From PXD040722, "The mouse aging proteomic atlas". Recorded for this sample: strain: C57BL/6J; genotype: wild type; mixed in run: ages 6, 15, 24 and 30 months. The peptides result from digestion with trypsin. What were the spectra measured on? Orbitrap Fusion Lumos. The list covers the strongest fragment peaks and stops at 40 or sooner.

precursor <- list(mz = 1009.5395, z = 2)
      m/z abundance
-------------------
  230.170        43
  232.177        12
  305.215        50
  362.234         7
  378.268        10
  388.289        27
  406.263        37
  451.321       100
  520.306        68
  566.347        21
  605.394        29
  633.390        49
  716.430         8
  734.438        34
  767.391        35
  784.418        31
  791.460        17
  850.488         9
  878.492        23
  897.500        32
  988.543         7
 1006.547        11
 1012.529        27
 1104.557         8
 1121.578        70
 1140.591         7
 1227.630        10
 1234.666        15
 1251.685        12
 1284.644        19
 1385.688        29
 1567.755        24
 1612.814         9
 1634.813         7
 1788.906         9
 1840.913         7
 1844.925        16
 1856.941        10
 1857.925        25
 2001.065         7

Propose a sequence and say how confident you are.
1) (+304.21)-TNITGSQDIW(+31.99)DK(+304.21)	90%

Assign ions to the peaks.
m/z 305.215: tag ion
m/z 378.268: a1
m/z 406.263: b1
m/z 451.321: y1
m/z 520.306: b2
m/z 566.347: y2
m/z 605.394: a3
m/z 633.390: b3
m/z 716.430: b4-18
m/z 734.438: b4
m/z 767.391: y3-17
m/z 784.418: y3
m/z 791.460: b5
m/z 878.492: b6
m/z 897.500: y4
m/z 988.543: b7-18
m/z 1006.547: b7
m/z 1012.529: y5
m/z 1104.557: b8-17
m/z 1121.578: b8
m/z 1140.591: y6
m/z 1227.630: y7
m/z 1234.666: b9
m/z 1284.644: y8
m/z 1385.688: y9
m/z 1567.755: b11
m/z 1612.814: y11

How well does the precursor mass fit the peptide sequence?
Against the calculated m/z of 1009.5379, the error is +1.5 ppm.

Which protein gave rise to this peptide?
Estradiol 17-beta-dehydrogenase 2 (Hsd17b2, P51658), residues 268 to 279.

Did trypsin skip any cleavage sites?
No missed cleavages.

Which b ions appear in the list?
b1, b2, b3, b4, b5, b6, b7, b8, b9 and b11.